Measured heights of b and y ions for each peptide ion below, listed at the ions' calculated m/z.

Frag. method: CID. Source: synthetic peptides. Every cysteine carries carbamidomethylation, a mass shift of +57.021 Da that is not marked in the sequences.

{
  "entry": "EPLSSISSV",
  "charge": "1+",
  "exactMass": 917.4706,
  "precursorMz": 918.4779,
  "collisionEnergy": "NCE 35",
  "peaks": {"292.150": [4, "y3"], "340.187": [6, "b3"], "405.234": [7, "y4"], "427.219": [12, "b4"], "492.266": [10, "y5"], "514.251": [15, "b5"], "579.298": [29, "y6"], "627.335": [100, "b6"], "692.383": [11, "y7"], "714.367": [43, "b7"], "789.435": [3, "y8"], "801.399": [44, "b8"]}
}

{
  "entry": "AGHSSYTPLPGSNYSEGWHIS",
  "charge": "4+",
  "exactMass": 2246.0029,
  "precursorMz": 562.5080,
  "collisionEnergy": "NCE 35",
  "peaks": {"177.082": [1, "b4^2+"], "219.134": [2, "y2"], "220.598": [1, "b5^2+"], "266.125": [1, "b3"], "271.640": [1, "y4^2+"], "300.150": [4, "y5^2+"], "302.130": [1, "b6^2+"], "352.654": [10, "b7^2+"], "353.157": [10, "b4"], "356.193": [14, "y3"], "364.672": [8, "y6^2+"], "401.180": [18, "b8^2+"], "408.188": [24, "y7^2+"], "440.189": [2, "b5"], "457.722": [81, "b9^2+"], "489.719": [9, "y8^2+"], "506.248": [4, "b10^2+"], "534.759": [8, "b11^2+"], "542.272": [17, "y4"], "546.741": [4, "y9^2+"], "578.275": [1, "b12^2+"], "590.257": [1, "y10^2+"], "599.294": [54, "y5"], "603.252": [2, "b6"], "635.297": [11, "b13^2+"], "667.294": [100, "y12^2+"], "676.966": [6, "b19^3+"], "704.300": [17, "b7"], "706.989": [1, "y19^3+"], "714.661": [17, "b20^3+"], "716.828": [22, "b14^2+"], "723.836": [2, "y13^2+"], "725.996": [1, "y20^3+"], "728.336": [38, "y6"], "760.344": [5, "b15^2+"], "772.362": [22, "y14^2+"], "801.353": [1, "b8"], "815.368": [24, "y7"], "822.886": [1, "y15^2+"], "824.866": [1, "b16^2+"], "853.376": [2, "b17^2+"], "904.418": [1, "y16^2+"], "914.437": [14, "b9"], "978.432": [1, "y8"], "991.450": [1, "y18^2+"], "1011.489": [1, "b10"], "1333.581": [1, "y12"]}
}

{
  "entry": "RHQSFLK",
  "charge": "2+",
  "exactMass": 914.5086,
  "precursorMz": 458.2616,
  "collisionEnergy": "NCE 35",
  "peaks": {"147.113": [14, "y1"], "255.133": [4, "b4^2+"], "260.197": [13, "y2"], "294.167": [7, "b2"], "328.667": [17, "b5^2+"], "380.211": [3, "y6^2+"], "385.209": [9, "b6^2+"], "407.265": [6, "y3"], "422.226": [9, "b3"], "494.297": [8, "y4"], "509.258": [8, "b4"], "622.356": [4, "y5"], "656.326": [48, "b5"], "759.415": [9, "y6"], "769.410": [100, "b6"]}
}

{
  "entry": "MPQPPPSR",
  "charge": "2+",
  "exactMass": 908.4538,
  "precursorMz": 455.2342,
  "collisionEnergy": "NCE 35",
  "peaks": {"175.119": [2, "y1"], "228.632": [19, "y4^2+"], "229.101": [19, "b2"], "262.151": [2, "y2"], "277.158": [3, "y5^2+"], "341.188": [3, "y6^2+"], "357.159": [31, "b3"], "359.204": [13, "y3"], "389.714": [46, "y7^2+"], "551.265": [2, "b5"], "553.309": [100, "y5"], "648.317": [1, "b6"], "681.368": [15, "y6"], "735.349": [1, "b7"], "778.421": [4, "y7"]}
}

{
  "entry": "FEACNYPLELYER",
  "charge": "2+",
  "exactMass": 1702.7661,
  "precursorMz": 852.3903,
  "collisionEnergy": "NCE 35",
  "peaks": {"277.118": [3, "b2"], "304.162": [3, "y2"], "348.155": [2, "b3"], "411.721": [1, "y6^2+"], "460.248": [1, "y7^2+"], "467.225": [15, "y3"], "508.186": [3, "b4"], "541.779": [1, "y8^2+"], "580.309": [18, "y4"], "598.801": [1, "y9^2+"], "622.229": [3, "b5"], "678.816": [5, "y10^2+"], "709.352": [9, "y5"], "714.335": [13, "y11^2+"], "778.856": [1, "y12^2+"], "785.292": [13, "b6"], "822.436": [6, "y6"], "882.345": [1, "b7"], "919.488": [100, "y7"], "995.429": [3, "b8"], "1082.552": [24, "y8"], "1124.472": [7, "b9"], "1196.595": [19, "y9"], "1237.556": [6, "b10"], "1356.625": [7, "y10"], "1400.619": [3, "b11"], "1427.662": [5, "y11"], "1529.662": [2, "b12"], "1556.705": [1, "y12"]}
}

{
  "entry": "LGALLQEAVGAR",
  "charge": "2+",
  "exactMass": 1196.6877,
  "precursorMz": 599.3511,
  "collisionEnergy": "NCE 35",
  "peaks": {"171.113": [1, "b2"], "175.119": [4, "y1"], "242.150": [19, "b3"], "246.156": [5, "y2"], "301.666": [1, "y6^2+"], "303.178": [44, "y3"], "355.234": [31, "b4"], "365.696": [1, "y7^2+"], "402.246": [26, "y4"], "422.238": [4, "y8^2+"], "468.318": [33, "b5"], "473.283": [31, "y5"], "478.780": [5, "y9^2+"], "514.298": [6, "y10^2+"], "542.809": [3, "y11^2+"], "602.326": [1, "y6"], "725.419": [11, "b7"], "730.384": [100, "y7"], "796.456": [13, "b8"], "843.468": [67, "y8"], "895.525": [33, "b9"], "952.546": [6, "b10"], "956.552": [10, "y9"], "1023.583": [10, "b11"], "1027.589": [2, "y10"], "1084.611": [2, "y11"]}
}

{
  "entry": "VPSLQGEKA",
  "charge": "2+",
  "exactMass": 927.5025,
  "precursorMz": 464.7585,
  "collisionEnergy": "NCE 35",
  "peaks": {"197.128": [5, "b2"], "218.150": [2, "y2"], "266.640": [1, "y5^2+"], "284.160": [1, "b3"], "323.182": [1, "y6^2+"], "347.193": [1, "y3"], "366.698": [1, "y7^2+"], "397.245": [2, "b4"], "404.214": [5, "y4"], "415.224": [100, "y8^2+"], "525.303": [4, "b5"], "532.273": [5, "y5"], "582.325": [1, "b6"], "645.357": [2, "y6"], "711.367": [8, "b7"], "732.389": [18, "y7"], "829.441": [9, "y8"], "839.462": [1, "b8"]}
}

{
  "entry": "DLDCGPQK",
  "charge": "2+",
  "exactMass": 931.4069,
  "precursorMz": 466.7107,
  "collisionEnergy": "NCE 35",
  "peaks": {"147.113": [6, "y1"], "215.126": [1, "y4^2+"], "229.118": [22, "b2"], "275.171": [2, "y2"], "295.142": [2, "y5^2+"], "344.145": [19, "b3"], "352.655": [4, "y6^2+"], "372.224": [9, "y3"], "429.246": [24, "y4"], "504.176": [8, "b4"], "561.197": [5, "b5"], "589.276": [29, "y5"], "658.250": [2, "b6"], "704.303": [100, "y6"], "786.309": [18, "b7"], "817.387": [2, "y7"]}
}

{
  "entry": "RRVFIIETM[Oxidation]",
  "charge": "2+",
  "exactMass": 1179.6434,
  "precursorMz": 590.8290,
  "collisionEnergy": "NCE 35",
  "peaks": {"166.053": [1, "y1"], "267.101": [1, "y2"], "280.177": [1, "b4^2+"], "313.210": [1, "b2"], "336.719": [1, "b5^2+"], "393.261": [2, "b6^2+"], "396.144": [1, "y3"], "412.278": [1, "b3"], "457.782": [14, "b7^2+"], "508.306": [4, "b8^2+"], "509.228": [2, "y4"], "559.346": [100, "b4"], "622.312": [1, "y5"], "672.430": [1, "b5"], "769.380": [1, "y6"], "785.514": [1, "b6"], "868.448": [1, "y7"], "914.557": [1, "b7"], "1015.605": [1, "b8"], "1024.550": [1, "y8"]}
}

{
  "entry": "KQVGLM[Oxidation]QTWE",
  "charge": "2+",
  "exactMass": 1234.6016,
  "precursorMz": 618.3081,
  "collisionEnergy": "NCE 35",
  "peaks": {"257.161": [4, "b2"], "334.140": [32, "y2"], "356.229": [24, "b3"], "413.251": [4, "b4"], "435.187": [10, "y3"], "451.742": [3, "b8^2+"], "526.335": [58, "b5"], "544.781": [100, "b9^2+"], "563.246": [21, "y4"], "673.370": [22, "b6"], "710.281": [39, "y5"], "801.429": [20, "b7"], "823.365": [3, "y6"], "880.387": [28, "y7"], "902.476": [63, "b8"], "979.455": [22, "y8"], "1088.556": [22, "b9"], "1107.514": [1, "y9"]}
}

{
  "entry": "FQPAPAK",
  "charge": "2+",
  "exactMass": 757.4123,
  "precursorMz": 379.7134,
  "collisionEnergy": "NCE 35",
  "peaks": {"147.113": [1, "y1"], "218.150": [1, "y2"], "242.150": [1, "y5^2+"], "276.134": [67, "b2"], "306.179": [1, "y6^2+"], "315.203": [1, "y3"], "373.187": [9, "b3"], "386.240": [1, "y4"], "444.224": [1, "b4"], "483.293": [100, "y5"], "541.277": [1, "b5"], "611.351": [1, "y6"], "612.314": [1, "b6"]}
}

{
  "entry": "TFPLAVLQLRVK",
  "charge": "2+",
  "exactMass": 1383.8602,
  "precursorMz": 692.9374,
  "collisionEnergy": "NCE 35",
  "peaks": {"246.181": [1, "y2"], "249.123": [1, "b2"], "346.176": [1, "b3"], "378.758": [1, "y6^2+"], "402.282": [2, "y3"], "428.292": [1, "y7^2+"], "459.260": [1, "b4"], "463.811": [2, "y8^2+"], "515.366": [5, "y4"], "520.353": [1, "y9^2+"], "530.297": [1, "b5"], "568.879": [100, "y10^2+"], "570.350": [2, "b10^2+"], "619.885": [1, "b11^2+"], "629.366": [2, "b6"], "642.414": [2, "y11^2+"], "643.425": [7, "y5"], "742.450": [1, "b7"], "756.509": [10, "y6"], "855.577": [8, "y7"], "870.508": [1, "b8"], "926.615": [7, "y8"], "983.592": [1, "b9"], "1039.699": [2, "y9"], "1136.751": [9, "y10"], "1139.693": [3, "b10"], "1238.762": [3, "b11"]}
}

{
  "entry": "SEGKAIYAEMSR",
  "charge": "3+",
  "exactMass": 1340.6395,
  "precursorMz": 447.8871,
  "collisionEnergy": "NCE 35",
  "peaks": {"131.579": [1, "y2^2+"], "175.119": [4, "y1"], "197.099": [1, "y3^2+"], "217.082": [15, "b2"], "237.121": [1, "b5^2+"], "261.621": [2, "y4^2+"], "262.151": [12, "y2"], "274.103": [1, "b3"], "293.663": [2, "b6^2+"], "297.139": [12, "y5^2+"], "375.195": [16, "b7^2+"], "378.671": [20, "y6^2+"], "393.191": [36, "y3"], "402.198": [7, "b4"], "410.714": [19, "b8^2+"], "473.235": [2, "b5"], "475.235": [14, "b9^2+"], "522.234": [39, "y4"], "534.779": [5, "y9^2+"], "540.755": [2, "b10^2+"], "563.290": [100, "y10^2+"], "586.320": [17, "b6"], "593.271": [25, "y5"], "627.811": [4, "y11^2+"], "749.383": [12, "b7"], "756.334": [5, "y6"], "820.420": [5, "b8"], "940.456": [1, "y8"], "949.463": [3, "b9"], "1068.551": [1, "y9"]}
}

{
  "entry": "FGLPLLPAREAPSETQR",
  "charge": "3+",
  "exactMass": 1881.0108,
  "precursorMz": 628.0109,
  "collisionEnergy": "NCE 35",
  "peaks": {"175.119": [1, "y1"], "202.616": [1, "y3^2+"], "205.097": [2, "b2"], "267.138": [1, "y4^2+"], "303.178": [1, "y2"], "310.654": [1, "y5^2+"], "318.181": [6, "b3"], "359.180": [3, "y6^2+"], "404.225": [1, "y3"], "415.234": [1, "b4"], "459.220": [1, "y8^2+"], "483.300": [1, "b9^2+"], "528.318": [2, "b5"], "533.268": [1, "y4"], "537.270": [1, "y9^2+"], "547.821": [1, "b10^2+"], "572.789": [2, "y10^2+"], "583.340": [11, "b11^2+"], "620.300": [2, "y5"], "621.315": [13, "y11^2+"], "631.866": [1, "b12^2+"], "641.402": [5, "b6"], "675.382": [1, "b13^2+"], "677.857": [7, "y12^2+"], "717.353": [9, "y6"], "734.399": [3, "y13^2+"], "738.455": [1, "b7"], "739.904": [1, "b14^2+"], "782.926": [100, "y14^2+"], "788.390": [1, "y7"], "790.428": [1, "b15^2+"], "809.492": [1, "b8"], "839.468": [2, "y15^2+"], "854.457": [1, "b16^2+"], "867.979": [4, "y16^2+"], "917.432": [1, "y8"], "965.593": [1, "b9"], "1073.533": [1, "y9"], "1094.636": [1, "b10"], "1144.571": [1, "y10"], "1165.673": [1, "b11"], "1349.758": [1, "b13"], "1467.791": [1, "y13"], "1707.906": [1, "b16"]}
}